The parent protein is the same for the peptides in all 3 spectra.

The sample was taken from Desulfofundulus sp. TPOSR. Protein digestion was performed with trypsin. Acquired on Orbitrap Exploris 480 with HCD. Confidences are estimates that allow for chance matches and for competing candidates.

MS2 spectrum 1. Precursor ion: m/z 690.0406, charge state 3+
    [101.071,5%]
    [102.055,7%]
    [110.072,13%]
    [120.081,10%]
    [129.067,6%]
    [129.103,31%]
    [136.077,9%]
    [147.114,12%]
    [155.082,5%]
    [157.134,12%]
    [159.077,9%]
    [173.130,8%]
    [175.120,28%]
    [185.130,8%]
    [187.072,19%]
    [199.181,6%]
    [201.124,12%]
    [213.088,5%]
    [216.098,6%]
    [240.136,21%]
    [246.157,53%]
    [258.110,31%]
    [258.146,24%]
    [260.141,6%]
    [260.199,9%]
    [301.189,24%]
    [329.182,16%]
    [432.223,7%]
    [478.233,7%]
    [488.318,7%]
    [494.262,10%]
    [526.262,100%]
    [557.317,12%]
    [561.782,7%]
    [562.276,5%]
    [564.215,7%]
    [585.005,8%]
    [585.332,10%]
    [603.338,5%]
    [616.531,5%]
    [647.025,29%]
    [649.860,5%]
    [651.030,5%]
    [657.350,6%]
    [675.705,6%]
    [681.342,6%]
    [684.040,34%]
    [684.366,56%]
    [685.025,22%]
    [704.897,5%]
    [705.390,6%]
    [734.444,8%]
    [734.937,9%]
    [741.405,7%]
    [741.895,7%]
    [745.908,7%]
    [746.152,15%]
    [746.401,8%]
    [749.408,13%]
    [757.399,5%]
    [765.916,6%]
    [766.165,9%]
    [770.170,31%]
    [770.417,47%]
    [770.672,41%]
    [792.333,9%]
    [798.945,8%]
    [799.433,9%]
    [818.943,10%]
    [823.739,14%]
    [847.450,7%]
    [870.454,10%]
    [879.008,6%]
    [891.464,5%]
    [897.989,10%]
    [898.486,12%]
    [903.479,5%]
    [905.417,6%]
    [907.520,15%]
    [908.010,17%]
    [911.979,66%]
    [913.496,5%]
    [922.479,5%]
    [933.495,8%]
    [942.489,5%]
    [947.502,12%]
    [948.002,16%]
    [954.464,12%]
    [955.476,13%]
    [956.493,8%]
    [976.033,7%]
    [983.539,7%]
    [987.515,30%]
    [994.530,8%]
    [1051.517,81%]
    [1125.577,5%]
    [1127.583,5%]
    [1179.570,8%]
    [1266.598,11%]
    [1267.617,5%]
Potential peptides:
* EGERVQAGQLLARVEGEAR | firm, 99%
Peaks accounted for:
* 101.071 = imm(Q)
* 102.055 = a1
* 129.067 = int(AG)
* 157.134 = int(LA-CO)
* 159.077 = a2
* 175.120 = y1
* 185.130 = int(LA)
* 187.072 = b2
* 246.157 = y2
* 258.110 = int(GEA)
* 432.223 = y4
* 478.233 = b9²⁺
* 526.262 = b10-NH3²⁺
* 557.317 = y10²⁺
* 585.005 = y16³⁺
* 647.025 = y18³⁺
* 649.860 = y12²⁺
* 681.342 = b6-H2O
* 684.040 = precursor-H2O³⁺
* 684.366 = precursor-NH3³⁺
* 704.897 = b13²⁺
* 745.908 = b14-NH3²⁺
* 749.408 = y14²⁺
* 798.945 = y15²⁺
* 818.943 = b15²⁺
* 847.450 = b16²⁺
* 870.454 = y8-NH3
* 911.979 = b17²⁺
* 947.502 = b18²⁺
* 948.002 = b18²⁺+i
* 955.476 = b9
* 983.539 = y9-NH3
* 1051.517 = b10-NH3

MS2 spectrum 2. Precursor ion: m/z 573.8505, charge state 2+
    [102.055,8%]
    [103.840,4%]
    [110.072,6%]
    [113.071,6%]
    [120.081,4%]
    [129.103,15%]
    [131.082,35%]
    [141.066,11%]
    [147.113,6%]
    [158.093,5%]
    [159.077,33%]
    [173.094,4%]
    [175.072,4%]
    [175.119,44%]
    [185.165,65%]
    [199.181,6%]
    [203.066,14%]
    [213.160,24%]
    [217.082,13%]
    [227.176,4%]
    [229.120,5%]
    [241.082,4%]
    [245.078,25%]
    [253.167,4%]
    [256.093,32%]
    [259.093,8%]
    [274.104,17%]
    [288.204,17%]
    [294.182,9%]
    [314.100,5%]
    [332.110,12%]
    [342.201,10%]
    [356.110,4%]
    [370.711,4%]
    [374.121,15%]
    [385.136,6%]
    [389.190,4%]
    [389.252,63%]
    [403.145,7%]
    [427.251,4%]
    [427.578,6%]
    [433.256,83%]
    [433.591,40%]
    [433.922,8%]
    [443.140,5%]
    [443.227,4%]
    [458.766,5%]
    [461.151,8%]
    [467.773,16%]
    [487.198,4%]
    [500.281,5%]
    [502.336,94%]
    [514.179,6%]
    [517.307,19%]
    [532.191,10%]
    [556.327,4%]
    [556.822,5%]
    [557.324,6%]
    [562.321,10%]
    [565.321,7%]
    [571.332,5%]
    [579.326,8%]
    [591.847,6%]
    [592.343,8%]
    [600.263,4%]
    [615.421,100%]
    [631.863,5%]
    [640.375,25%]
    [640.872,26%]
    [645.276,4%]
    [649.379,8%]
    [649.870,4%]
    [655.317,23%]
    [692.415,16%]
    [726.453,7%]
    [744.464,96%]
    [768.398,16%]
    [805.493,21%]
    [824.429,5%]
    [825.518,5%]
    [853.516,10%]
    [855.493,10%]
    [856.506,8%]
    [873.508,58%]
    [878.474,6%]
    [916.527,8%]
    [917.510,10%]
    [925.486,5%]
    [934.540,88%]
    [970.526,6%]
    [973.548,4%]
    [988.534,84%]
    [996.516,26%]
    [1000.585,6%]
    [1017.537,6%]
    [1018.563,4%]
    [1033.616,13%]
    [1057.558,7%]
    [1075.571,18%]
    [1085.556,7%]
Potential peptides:
* LVELIREFK | firm, 99%
Peaks accounted for:
* 102.055 = imm(E)
* 120.081 = imm(F)
* 129.103 = y1-H2O
* 147.113 = y1
* 185.165 = a2
* 213.160 = b2
* 294.182 = y2
* 342.201 = b3
* 458.766 = y7-H2O²⁺
* 467.773 = y7²⁺
* 517.307 = y8²⁺
* 579.326 = y4
* 692.415 = y5
* 805.493 = y6
* 825.518 = a7
* 853.516 = b7
* 916.527 = y7-H2O
* 917.510 = y7-NH3
* 934.540 = y7
* 1000.585 = b8
* 1033.616 = y8

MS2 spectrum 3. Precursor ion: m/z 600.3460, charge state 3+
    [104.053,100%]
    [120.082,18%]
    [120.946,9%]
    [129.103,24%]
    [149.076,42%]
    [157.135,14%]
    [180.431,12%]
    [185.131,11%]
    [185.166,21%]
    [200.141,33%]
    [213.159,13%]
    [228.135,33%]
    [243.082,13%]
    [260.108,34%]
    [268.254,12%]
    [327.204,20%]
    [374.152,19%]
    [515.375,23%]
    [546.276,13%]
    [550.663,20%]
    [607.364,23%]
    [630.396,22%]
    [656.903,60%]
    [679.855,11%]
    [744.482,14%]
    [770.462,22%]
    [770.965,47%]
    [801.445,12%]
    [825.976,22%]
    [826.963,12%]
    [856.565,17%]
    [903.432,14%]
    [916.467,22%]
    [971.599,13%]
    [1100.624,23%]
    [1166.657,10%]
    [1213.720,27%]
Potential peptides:
* MQNIVLEDLIDRVLK | firm, 99%
Peaks accounted for:
* 104.053 = imm(M)
* 129.103 = y1-H2O
* 185.166 = int(IV-CO)
* 200.141 = int(NI-CO)
* 213.159 = int(IV)
* 228.135 = int(NI)
* 243.082 = b2-NH3
* 260.108 = b2
* 327.204 = int(NIV)
* 374.152 = b3
* 515.375 = y4
* 607.364 = y10²⁺
* 630.396 = y5
* 656.903 = y11²⁺
* 770.462 = y13²⁺
* 825.976 = y14-NH3²⁺
* 826.963 = b14²⁺
* 856.565 = y7
* 971.599 = y8
* 1100.624 = y9
* 1213.720 = y10

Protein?
Probable nicotinate-nucleotide pyrophosphorylase [carboxylating] (SAMN02745219_01076, A0A1M6E041, Desulfofundulus thermosubterraneus).

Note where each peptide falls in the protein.
MQNIVLEDLIDRVLK (1-15), EGERVQAGQLLARVEGEAR (72-90), LVELIREFK (116-124).

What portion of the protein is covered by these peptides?
In residues: 43 of 281, or 15%.